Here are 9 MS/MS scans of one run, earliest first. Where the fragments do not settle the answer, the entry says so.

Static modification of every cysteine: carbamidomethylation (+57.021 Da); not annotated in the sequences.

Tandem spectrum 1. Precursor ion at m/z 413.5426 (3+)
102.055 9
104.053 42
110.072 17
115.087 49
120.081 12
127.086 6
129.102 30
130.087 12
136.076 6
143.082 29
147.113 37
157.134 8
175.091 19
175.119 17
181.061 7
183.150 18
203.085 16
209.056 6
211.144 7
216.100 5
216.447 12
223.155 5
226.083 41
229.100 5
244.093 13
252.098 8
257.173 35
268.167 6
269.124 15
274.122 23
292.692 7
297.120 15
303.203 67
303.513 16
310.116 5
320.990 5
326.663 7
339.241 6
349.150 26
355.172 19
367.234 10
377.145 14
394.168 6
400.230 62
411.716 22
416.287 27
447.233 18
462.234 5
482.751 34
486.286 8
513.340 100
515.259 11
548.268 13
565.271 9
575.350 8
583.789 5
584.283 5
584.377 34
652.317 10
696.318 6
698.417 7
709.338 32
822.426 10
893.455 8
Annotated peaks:
- y1+, 175.119
- y3+, 400.230
- y4+, 515.259
- y5+, 652.317
- y5++, 326.663
- y6+, 709.338
- y6++, 355.172
- y7+, 822.426
- y7++, 411.716
- y8+, 893.455
- y8++, 447.233
- y9++, 482.751
- y10++, 548.268
- y11++, 583.789
- b2+, 143.082
- b3+, 274.122
- a2+, 115.087
- internal GHD, 310.116
- immonium M, 104.053
- immonium H, 110.072
Top candidate: AAMAALGHDPQR selected as M+1
Assignment confidence: confident, 99%
Modifications: none; Share of listed intensity explained: 38%; Cleavages seen: 10 of 11; Observed mass: 1237.606 Da (M+1 peak); Order taken from the database: P10-Q11

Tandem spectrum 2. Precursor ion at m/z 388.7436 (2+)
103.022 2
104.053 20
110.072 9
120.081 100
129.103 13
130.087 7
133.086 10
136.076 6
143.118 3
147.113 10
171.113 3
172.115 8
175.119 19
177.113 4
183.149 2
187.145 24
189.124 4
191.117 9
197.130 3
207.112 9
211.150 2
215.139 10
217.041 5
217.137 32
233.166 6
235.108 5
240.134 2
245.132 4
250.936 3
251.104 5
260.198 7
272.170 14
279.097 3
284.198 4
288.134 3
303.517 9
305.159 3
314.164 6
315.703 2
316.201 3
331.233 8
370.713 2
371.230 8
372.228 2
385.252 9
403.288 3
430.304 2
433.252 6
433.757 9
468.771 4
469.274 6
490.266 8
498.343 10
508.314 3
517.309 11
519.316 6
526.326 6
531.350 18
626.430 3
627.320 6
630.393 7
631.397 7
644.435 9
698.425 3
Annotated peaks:
- y1+, 147.113
- y2+, 260.198
- y3+, 331.233
- y4+, 430.304
- y5+, 531.350
- y6+, 644.435
- b2+, 245.132
- y1-H2O+, 129.103
- y1-NH3+, 130.087
- y6-H2O+, 626.430
- a2+, 217.137
- internal VAI, 284.198
- immonium M, 104.053
Top candidate: MLTVAIK selected as M+1
Assignment confidence: confident, 99%
Modifications: none; Share of listed intensity explained: 25%; Cleavages seen: 6 of 6; Observed mass: 775.473 Da (M+1 peak); Order taken from the database: none

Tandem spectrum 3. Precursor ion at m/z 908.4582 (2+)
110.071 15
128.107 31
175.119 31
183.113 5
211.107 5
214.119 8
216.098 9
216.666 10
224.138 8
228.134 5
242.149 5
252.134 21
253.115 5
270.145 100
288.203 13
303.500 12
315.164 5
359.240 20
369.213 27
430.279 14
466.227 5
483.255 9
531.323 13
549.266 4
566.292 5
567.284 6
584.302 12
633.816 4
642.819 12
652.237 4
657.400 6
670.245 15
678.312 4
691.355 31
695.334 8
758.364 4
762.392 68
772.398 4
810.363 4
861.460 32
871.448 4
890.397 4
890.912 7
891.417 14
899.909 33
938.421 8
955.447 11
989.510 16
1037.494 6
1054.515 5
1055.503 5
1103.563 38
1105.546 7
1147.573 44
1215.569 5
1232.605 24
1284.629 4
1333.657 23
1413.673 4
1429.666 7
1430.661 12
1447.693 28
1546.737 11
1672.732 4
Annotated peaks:
- y1+, 175.119
- y2+, 288.203
- y3+, 359.240
- y4+, 430.279
- y5+, 531.323
- y6+, 691.355
- y7+, 762.392
- y8+, 861.460
- y10+, 1103.563
- y11+, 1232.605
- y12+, 1333.657
- y13+, 1447.693
- b2+, 270.145
- b3+, 369.213
- b4+, 483.255
- b5+, 584.302
- b8+, 955.447
- b9+, 1054.515
- y11-NH3+, 1215.569
- y13-NH3+, 1430.661
- b2-H2O+, 252.134
- b2-NH3+, 253.115
- b4-NH3+, 466.227
- b5-H2O+, 566.292
- b6-H2O+, 695.334
- b7-NH3+, 810.363
- b8-NH3+, 938.421
- b9-NH3+, 1037.494
- a1+, 128.107
- a2+, 242.149
- internal NV, 214.119
- internal NT, 216.098
- internal QV, 228.134
- internal VNT, 315.164
Top candidate: (+42.01)-INVNTENQVACTAAIR
Assignment confidence: doubtful, 30%
Alternative assignments: something unlisted [leaning, 70%]
Observed mass: 1814.902 Da

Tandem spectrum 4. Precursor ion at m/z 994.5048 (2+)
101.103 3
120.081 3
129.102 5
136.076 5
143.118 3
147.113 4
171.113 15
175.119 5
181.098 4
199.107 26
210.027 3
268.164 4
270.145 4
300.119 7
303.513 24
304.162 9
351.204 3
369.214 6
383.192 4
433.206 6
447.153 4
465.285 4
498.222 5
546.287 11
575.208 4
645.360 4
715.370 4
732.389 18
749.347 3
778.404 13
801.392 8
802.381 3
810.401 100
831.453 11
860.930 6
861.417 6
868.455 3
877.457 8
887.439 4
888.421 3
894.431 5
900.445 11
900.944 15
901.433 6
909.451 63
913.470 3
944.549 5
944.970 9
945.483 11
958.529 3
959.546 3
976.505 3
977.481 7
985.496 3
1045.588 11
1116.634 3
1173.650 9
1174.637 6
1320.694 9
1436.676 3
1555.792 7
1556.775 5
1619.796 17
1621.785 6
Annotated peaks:
- y1+, 175.119
- y2+, 304.162
- y3+, 433.206
- y4+, 546.287
- y5+, 645.360
- y12+, 1320.694
- y15+, 1619.796
- y15++, 810.401
- y16++, 860.930
- y17++, 909.451
- y18++, 944.970
- b2+, 171.113
- b3+, 268.164
- b4+, 369.214
- b16+, 1555.792
- y15-H2O++, 801.392
- y17-H2O++, 900.445
- y17-NH3++, 900.944
- b4-H2O+, 351.204
- a2+, 143.118
- precursor-H2O++, 985.496
- internal PT-H2O, 181.098
- internal PT, 199.107
- internal APT, 270.145
- internal PSD, 300.119
- internal PTPS, 383.192
- internal PTPSD, 498.222
Top candidate: VAPTPSDM(+31.99)GATLVAVLEER
Assignment confidence: fairly confident, 85%
Alternative assignments: something unlisted [doubtful, 15%]
Modifications: dioxidation on M8; Share of listed intensity explained: 62%; Cleavages seen: 10 of 18; Observed mass: 1986.995 Da; Order taken from the database: P5-D7, M8-A14

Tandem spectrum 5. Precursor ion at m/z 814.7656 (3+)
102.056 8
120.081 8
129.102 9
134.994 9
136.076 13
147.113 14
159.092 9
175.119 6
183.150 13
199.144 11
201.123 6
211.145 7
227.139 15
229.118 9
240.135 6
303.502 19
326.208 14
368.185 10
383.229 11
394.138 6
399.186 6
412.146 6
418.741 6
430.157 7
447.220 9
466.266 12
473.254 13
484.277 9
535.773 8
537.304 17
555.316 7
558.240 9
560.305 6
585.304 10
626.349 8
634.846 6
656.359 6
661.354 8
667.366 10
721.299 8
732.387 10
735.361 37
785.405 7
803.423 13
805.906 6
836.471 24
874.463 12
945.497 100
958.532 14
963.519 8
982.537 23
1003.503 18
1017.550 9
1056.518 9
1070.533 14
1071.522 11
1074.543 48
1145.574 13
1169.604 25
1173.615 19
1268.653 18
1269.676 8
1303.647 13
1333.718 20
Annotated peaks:
- y1+, 175.119
- y6+, 735.361
- y6++, 368.185
- y8+, 945.497
- y8++, 473.254
- y9+, 1074.543
- y10+, 1173.615
- b6+, 656.359
- b7+, 785.405
- b10+, 1070.533
- b10++, 535.773
- b11+, 1169.604
- b11++, 585.304
- b12++, 634.846
- internal PL-CO, 183.150
- internal VV, 199.144
- internal EV-CO, 201.123
- internal PL, 211.145
- internal EV, 229.118
- immonium E, 102.056
- immonium F, 120.081
Top candidate: AKEDVIEVEGVVVEPLPNAMFR selected as M+1
Assignment confidence: fairly confident, 90%
Modifications: none; Share of listed intensity explained: 44%; Cleavages seen: 9 of 21; Observed mass: 2441.275 Da (M+1 peak); Order taken from the database: A1-I6, V8-G10, P15-L16, P17-F21

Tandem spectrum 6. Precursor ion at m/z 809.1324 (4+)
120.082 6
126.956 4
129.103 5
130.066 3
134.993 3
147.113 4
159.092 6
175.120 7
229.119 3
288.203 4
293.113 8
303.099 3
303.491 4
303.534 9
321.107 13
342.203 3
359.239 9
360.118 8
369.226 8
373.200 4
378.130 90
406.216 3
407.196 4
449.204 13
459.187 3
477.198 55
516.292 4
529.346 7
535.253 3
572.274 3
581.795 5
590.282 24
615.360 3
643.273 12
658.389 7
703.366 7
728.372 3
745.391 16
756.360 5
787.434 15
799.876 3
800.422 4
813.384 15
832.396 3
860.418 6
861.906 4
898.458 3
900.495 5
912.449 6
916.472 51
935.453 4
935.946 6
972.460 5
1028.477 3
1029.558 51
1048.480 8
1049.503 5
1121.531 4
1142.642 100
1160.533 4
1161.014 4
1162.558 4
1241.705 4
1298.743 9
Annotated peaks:
- y1+, 147.113
- y3+, 406.216
- y4+, 535.253
- y6+, 745.391
- y6++, 373.200
- y7+, 860.418
- y9+, 1048.480
- y16++, 972.460
- y19++, 1160.533
- b6+, 643.273
- b7+, 756.360
- b8+, 813.384
- b8++, 407.196
- b9+, 912.449
- b16++, 861.906
- b17++, 935.453
- b18++, 1028.477
- y1-H2O+, 129.103
- y6-NH3+, 728.372
- immonium F, 120.082
- immonium W, 159.092
Top candidate: REAGDNIGVNFDPSHLFWQGMDPIECVK selected as M+2
Assignment confidence: fairly confident, 95%
Modifications: only the fixed ones; Share of listed intensity explained: 18%; Cleavages seen: 14 of 27; Observed mass: 3232.500 Da (M+2 peak); Order taken from the database: R1-N6, N10-D12, P13-L16, G20-M21, P23-I24, C26-V27

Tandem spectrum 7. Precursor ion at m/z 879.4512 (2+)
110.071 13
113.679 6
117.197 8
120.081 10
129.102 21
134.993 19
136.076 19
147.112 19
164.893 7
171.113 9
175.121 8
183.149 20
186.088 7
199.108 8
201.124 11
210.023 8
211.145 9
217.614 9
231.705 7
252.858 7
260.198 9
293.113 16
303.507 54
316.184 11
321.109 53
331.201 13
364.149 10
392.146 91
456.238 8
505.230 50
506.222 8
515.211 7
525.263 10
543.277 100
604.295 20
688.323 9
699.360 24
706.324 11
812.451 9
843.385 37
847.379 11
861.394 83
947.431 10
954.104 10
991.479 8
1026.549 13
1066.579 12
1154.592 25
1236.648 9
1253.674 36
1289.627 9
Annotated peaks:
- y1+, 147.112
- y3+, 331.201
- y5+, 543.277
- y7+, 699.360
- y8+, 812.451
- y10+, 1026.549
- y11+, 1154.592
- y12+, 1253.674
- b2+, 321.109
- b3+, 392.146
- b4+, 505.230
- b5+, 604.295
- b7+, 847.379
- y1-H2O+, 129.102
- y5-H2O+, 525.263
- y12-NH3+, 1236.648
- a2+, 293.113
- a3+, 364.149
- internal IG, 171.113
- immonium Y, 136.076
Top candidate: (+42.01)-DYAIVQDVIGVPDSPK
Assignment confidence: fairly confident, 85%
Alternative assignments: something unlisted [doubtful, 15%]
Modifications: acetylation on the N-terminus; Share of listed intensity explained: 56%; Cleavages seen: 11 of 15; Observed mass: 1756.888 Da; Order taken from the database: D1-Y2, G10-V11, P12-D13, S14-P15

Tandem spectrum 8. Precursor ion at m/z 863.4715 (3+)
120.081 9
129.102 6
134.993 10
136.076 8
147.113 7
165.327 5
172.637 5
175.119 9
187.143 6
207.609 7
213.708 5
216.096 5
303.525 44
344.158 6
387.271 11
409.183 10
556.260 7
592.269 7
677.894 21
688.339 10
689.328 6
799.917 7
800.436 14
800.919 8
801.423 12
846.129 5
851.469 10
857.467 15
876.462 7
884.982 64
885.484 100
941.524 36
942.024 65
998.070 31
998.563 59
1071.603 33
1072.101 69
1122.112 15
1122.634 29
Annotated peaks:
- y1+, 175.119
- y3+, 387.271
- y11++, 677.894
- y13++, 799.917
- y15++, 884.982
- y16++, 941.524
- y17++, 998.070
- y18++, 1071.603
- y19++, 1122.112
- b4+, 344.158
- b6+, 592.269
- y15-NH3++, 876.462
- b7-NH3+, 688.339
- b8-H2O+, 800.436
- b8-NH3+, 801.423
- b9-H2O+, 857.467
- immonium F, 120.081
- y15++ isotope, 885.484
- y16++ isotope, 942.024
- y17++ isotope, 998.563
- y18++ isotope, 1072.101
Top candidate: AGNTTFLIGIEDERVQQVLDVIR selected as M+2
Assignment confidence: fairly confident, 90%
Modifications: none; Share of listed intensity explained: 77%; Cleavages seen: 9 of 22; Observed mass: 2587.393 Da (M+2 peak); Order taken from the database: A1-T4, G9-I10, E11-D12, E13-D20, V21-I22

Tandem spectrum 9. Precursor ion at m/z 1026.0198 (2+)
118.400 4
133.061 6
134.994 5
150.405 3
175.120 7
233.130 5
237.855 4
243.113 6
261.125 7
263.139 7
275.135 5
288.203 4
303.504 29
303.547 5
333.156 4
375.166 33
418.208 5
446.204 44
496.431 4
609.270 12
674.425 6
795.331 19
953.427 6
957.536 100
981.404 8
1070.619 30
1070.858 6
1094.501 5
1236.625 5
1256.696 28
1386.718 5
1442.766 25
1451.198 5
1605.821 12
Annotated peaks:
- y1+, 175.120
- y2+, 288.203
- y6+, 674.425
- y9+, 957.536
- y10+, 1070.619
- y11+, 1256.696
- y13+, 1442.766
- y14+, 1605.821
- b2+, 261.125
- b3+, 375.166
- b4+, 446.204
- b5+, 609.270
- b7+, 795.331
- b8+, 981.404
- b9+, 1094.501
- b2-H2O+, 243.113
- a2+, 233.130
- a4+, 418.208
- internal FNA, 333.156
Top candidate: (+42.01)-AFNAYGEWLPADTLTAIR
Assignment confidence: fairly confident, 90%
Modifications: acetylation on the N-terminus; Share of listed intensity explained: 78%; Cleavages seen: 10 of 17; Observed mass: 2050.025 Da; Order taken from the database: A1-F2, G6-E7, P10-D12, T13-A16

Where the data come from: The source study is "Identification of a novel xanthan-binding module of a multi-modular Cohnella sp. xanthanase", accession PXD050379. This sample is of Cohnella sp. origin. Sample details: strain: 56 VKM B-36720; genome: JAZDQE000000000; material: culture supernatant (secretome); extract: in-gel tryptic digest. Proteolysis: trypsin. Acquisition: HCD on Q Exactive HF.